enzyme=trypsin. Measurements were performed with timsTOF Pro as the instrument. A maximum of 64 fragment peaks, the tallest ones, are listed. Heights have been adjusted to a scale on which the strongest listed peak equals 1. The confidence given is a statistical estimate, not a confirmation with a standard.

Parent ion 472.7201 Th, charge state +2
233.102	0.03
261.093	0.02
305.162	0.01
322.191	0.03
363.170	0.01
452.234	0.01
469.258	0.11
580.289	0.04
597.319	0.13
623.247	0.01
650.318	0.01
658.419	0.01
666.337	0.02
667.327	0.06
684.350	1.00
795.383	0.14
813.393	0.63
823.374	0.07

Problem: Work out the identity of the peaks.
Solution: y2 (322.191) | y3 (469.258) | y4 (597.319) | y5 (684.350) | y6 (813.393) | b2 (261.093) | b5 (623.247) | y2-NH3 (305.162) | y3-NH3 (452.234) | y4-NH3 (580.289) | y5-H2O (666.337) | y5-NH3 (667.327) | y6-H2O (795.383) | int SQF (363.170)

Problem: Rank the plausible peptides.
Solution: MESQFFR
Confidence: 99%

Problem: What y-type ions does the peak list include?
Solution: y2, y3, y4, y5 and y6.